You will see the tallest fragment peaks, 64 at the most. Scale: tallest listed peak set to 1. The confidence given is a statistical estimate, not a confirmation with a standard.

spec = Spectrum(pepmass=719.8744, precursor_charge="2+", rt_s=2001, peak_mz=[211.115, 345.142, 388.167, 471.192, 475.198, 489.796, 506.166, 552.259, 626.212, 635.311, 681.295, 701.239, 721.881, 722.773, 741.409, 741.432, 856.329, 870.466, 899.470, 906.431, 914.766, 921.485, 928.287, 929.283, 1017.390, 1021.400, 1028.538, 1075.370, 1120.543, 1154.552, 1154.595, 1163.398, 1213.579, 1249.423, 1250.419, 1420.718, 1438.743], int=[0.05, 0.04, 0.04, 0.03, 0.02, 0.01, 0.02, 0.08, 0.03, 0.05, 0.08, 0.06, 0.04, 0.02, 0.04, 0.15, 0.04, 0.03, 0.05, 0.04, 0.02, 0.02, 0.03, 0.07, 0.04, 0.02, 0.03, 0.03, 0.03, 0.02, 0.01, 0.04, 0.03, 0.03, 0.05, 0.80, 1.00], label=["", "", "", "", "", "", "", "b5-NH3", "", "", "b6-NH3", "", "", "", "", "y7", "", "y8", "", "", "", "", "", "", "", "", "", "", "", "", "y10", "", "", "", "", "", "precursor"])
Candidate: QVGHFEPELVAGR
Probability correct: 0.90
Lower-ranked matches: none in contention
Mods: none; Molecular formula: C64H99N19O19; Calculated monoisotopic mass: 1437.7365 Da; Cleavages seen: 3 of 12; Precursor neutral mass: 1437.734 Da; Residues the ladder does not order: Q1-G3, H4-F5, P7-R13

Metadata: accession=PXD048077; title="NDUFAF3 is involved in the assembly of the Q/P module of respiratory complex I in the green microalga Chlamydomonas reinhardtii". organism=Chlamydomonas reinhardtii. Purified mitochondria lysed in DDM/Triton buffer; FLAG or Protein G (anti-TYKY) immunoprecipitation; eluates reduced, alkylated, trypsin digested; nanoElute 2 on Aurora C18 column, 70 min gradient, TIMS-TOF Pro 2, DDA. Digestion of the proteins employed trypsin. Analysis was carried out on Q Exactive.